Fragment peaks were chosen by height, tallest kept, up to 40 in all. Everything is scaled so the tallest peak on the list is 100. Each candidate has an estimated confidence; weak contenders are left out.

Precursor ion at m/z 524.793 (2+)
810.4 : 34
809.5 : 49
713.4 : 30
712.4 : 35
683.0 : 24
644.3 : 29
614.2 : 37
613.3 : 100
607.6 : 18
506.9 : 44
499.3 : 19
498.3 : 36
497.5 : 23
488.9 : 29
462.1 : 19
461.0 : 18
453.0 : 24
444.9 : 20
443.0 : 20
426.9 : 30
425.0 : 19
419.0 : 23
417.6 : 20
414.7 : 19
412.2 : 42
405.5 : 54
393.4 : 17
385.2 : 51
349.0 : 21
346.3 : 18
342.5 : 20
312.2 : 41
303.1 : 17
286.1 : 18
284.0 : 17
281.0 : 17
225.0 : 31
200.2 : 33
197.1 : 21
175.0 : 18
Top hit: (-nh3)-QQPVDIPLR - 99%
Modifications: ammonia loss on the N-terminus; Intensity explained: 33%; Neutral mass: 1047.571 Da; Order not shown by the fragments: Q1-Q2, P7-L8
Explained peaks: y1 +R (175.0), y3 +PL (385.2), y4 +I (498.3), y5 +D (613.3), y6 +V (712.4), y7 +P (809.5), y7^2 (405.5), y5 iso1 (614.2)

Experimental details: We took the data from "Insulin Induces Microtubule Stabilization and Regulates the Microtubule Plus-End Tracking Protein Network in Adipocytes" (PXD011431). The study covers Rattus norvegicus and Mus musculus. Fragment masses are of low resolution, good to about 0.5 m/z.